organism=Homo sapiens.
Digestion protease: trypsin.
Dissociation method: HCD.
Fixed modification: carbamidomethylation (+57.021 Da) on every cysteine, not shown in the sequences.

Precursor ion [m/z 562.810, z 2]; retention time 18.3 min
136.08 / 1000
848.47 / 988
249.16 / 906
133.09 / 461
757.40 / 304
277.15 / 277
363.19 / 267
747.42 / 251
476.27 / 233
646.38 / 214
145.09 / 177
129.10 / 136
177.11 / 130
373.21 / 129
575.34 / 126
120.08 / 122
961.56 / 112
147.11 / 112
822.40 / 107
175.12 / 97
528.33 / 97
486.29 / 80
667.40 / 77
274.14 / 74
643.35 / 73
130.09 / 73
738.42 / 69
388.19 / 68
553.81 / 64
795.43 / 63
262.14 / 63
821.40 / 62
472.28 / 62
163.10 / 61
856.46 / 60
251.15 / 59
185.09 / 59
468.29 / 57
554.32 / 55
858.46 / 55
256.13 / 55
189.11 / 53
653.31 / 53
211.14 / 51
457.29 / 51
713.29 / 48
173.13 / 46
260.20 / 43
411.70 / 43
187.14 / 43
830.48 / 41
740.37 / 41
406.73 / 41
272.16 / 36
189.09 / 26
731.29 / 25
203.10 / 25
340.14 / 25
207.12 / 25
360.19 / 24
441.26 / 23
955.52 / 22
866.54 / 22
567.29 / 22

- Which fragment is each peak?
  y1 +K	147.11
y2 +N(+0.98)	262.14
y3 +T	363.19
y4 +I	476.27
y5 +V	575.34
y6 +A	646.38
y7 +T	747.42
y8 +T	848.47
y9 +L	961.56
b2 +YL	277.15
y1-H2O	129.10
y1-NH3	130.09
y9-H2O++	472.28
b3-H2O	360.19
a2	249.16
p-H2O++	553.81
int TT-H2O	185.09
int TT	203.10
int TTA-H2O	256.13
int TAV	272.16
int TTA	274.14
int TTAV	373.21
imm. Y	136.08

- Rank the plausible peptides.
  {"YLTTAVITN(+0.98)K": "highly likely, 90%"}

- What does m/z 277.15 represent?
  Peak at m/z 277.15, assigned b2: the first 2 residues (YL), charge 1+.